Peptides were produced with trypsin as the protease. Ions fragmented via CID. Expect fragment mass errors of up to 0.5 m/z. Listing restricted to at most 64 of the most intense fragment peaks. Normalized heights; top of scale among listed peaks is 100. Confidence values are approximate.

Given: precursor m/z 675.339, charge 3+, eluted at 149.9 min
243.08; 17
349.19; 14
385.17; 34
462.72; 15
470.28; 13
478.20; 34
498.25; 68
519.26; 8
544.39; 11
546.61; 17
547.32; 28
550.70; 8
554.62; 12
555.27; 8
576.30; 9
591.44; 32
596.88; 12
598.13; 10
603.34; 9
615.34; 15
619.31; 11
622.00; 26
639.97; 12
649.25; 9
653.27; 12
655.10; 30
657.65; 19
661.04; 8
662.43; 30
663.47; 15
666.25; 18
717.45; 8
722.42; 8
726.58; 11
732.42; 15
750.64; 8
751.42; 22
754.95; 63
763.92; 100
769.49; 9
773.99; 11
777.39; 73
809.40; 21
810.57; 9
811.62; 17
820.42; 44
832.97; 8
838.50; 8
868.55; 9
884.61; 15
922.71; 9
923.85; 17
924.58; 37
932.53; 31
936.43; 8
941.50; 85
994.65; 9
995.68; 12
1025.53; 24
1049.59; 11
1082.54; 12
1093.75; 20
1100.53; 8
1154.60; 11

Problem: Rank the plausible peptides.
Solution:
- (carb)-VNQIGTLTETFDAIEMAK | 85%
- another sequence or form | 15%

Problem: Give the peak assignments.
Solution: y3 at 349.19, b3 at 385.17, y8^2 at 462.72, a4 at 470.28, y4 at 478.20, b4 at 498.25, b10^2 at 550.70, b5 at 555.27, y5 at 591.44, b11-H2O^2 at 615.34, y6 at 662.43, y6 iso1 at 663.47, b13^2 at 717.45, b7-H2O at 751.42, y14-H2O^2 at 754.95, y14^2 at 763.92, b7 at 769.49, b14^2 at 773.99, y7 at 777.39, y15^2 at 820.42, b15^2 at 838.50, y16^2 at 884.61, y8 at 924.58, y17-H2O^2 at 932.53, y17^2 at 941.50, y9 at 1025.53, b10-H2O at 1082.54, b10 at 1100.53, y10 at 1154.60

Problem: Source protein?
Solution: Enolase (eno, P37869), residues 340 to 357.

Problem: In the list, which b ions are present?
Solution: b3, b4, b5, b7, b10, b13, b14 and b15.

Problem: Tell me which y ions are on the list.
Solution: y3, y4, y5, y6, y7, y8, y9, y10, y14, y15, y16 and y17.